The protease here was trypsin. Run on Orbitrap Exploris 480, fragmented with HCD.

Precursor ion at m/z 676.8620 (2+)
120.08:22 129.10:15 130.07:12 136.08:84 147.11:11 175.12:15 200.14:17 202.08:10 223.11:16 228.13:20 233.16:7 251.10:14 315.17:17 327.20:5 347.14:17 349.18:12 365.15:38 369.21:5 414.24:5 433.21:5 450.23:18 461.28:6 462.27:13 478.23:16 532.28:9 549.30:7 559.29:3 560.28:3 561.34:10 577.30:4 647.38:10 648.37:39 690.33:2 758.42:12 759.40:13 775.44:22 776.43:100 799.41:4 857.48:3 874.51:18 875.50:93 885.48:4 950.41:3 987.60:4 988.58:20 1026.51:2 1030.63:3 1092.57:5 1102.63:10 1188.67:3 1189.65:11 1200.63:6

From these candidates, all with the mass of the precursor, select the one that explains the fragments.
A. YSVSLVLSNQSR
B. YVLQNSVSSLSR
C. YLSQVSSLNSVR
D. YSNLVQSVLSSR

The answer is D, YSNLVQSVLSSR.

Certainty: 99%
Fragment ions: 136.08 is immonium Y | 175.12 is y_1 | 200.14 is internal NL-CO | 202.08 is internal SN | 223.11 is a_2 | 228.13 is internal NL | 251.10 is b_2 | 315.17 is internal SNL | 327.20 is internal NLV | 347.14 is b_3-H2O | 349.18 is y_3 | 365.15 is b_3 | 414.24 is internal SNLV | 450.23 is a_4 | 462.27 is y_4 | 478.23 is b_4 | 549.30 is a_5 | 559.29 is b_5-H2O | 561.34 is y_5 | 577.30 is b_5 | 648.37 is y_6 | 758.42 is y_7-H2O | 759.40 is y_7-NH3 | 776.43 is y_7 | 857.48 is y_8-H2O | 875.50 is y_8 | 988.58 is y_9 | 1102.63 is y_10 | 1189.65 is y_11